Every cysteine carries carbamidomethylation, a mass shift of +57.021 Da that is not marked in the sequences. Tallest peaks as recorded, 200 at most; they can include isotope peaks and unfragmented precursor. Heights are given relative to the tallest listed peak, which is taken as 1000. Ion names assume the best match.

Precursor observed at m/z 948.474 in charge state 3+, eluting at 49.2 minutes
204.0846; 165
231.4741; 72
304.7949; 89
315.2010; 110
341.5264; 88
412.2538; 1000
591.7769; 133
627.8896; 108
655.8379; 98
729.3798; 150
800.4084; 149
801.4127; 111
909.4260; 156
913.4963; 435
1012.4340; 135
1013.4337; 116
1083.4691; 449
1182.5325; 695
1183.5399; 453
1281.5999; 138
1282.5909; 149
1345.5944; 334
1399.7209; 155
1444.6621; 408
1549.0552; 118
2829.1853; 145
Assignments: 315.2010 [y3], 412.2538 [y4], 591.7769 [b10^2], 729.3798 [y7], 800.4084 [y8], 801.4127 [y8+i], 909.4260 [b16^2], 913.4963 [y9], 1012.4340 [b8], 1013.4337 [b8+i], 1083.4691 [b9], 1182.5325 [b10], 1183.5399 [b10+i], 1345.5944 [b11], 1399.7209 [y14], 1444.6621 [b12]
Putative peptide: FYDRSDIDAVYVTTNGIIATSEPPAK 0.90
Modified residues: none
Calculated monoisotopic mass: 2842.4025 Da
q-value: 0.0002
From protein: Nidogen-1 (NID1, P14543)
Observed mass: 2842.400 Da

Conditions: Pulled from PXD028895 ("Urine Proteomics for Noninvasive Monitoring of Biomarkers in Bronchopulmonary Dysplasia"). Source organism: Homo sapiens. Enzyme used for proteolysis: trypsin. The instrument was Q Exactive, and the fragmentation method was HCD.